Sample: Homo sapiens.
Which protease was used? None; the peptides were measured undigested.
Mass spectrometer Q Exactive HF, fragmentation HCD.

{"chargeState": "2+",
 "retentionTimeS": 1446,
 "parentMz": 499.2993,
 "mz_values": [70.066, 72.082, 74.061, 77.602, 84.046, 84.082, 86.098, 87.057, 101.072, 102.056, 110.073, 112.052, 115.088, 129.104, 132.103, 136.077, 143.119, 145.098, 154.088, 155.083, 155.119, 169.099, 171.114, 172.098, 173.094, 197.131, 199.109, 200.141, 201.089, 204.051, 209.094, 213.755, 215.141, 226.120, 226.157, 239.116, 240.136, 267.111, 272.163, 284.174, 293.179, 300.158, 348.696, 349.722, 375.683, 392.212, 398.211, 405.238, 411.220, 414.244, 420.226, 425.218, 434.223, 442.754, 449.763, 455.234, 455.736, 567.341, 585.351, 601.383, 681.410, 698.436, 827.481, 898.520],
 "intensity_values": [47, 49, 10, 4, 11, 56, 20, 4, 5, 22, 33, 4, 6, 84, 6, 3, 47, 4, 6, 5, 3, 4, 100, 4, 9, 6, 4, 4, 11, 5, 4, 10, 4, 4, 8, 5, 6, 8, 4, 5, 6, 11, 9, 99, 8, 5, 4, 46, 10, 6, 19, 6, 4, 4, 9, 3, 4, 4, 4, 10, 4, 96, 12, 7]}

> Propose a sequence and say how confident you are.
VAEPGQRKI, 0.99

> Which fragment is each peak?
171.114 → b2
349.722 → y6(2+)
698.436 → y6
84.082 → Imm-K-NH3
72.082 → Imm-V
143.119 → a2
70.066 → Imm-P
405.238 → y7-H2O(2+)
102.056 → Imm-E
86.098 → Imm-L/I
827.481 → y7
201.089 → int(AE)
300.158 → b3
84.046 → Imm-E-H2O
601.383 → y5
173.094 → int(AE-CO)
449.763 → y8(2+)
898.520 → y8
132.103 → y1
414.244 → y7(2+)
101.072 → Imm-Q
155.083 → int(PG)
567.341 → int(PGQRK)
681.410 → y6-NH3
272.163 → a3

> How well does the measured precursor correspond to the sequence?
The error is +12.4 ppm, given a calculated m/z of 499.2931.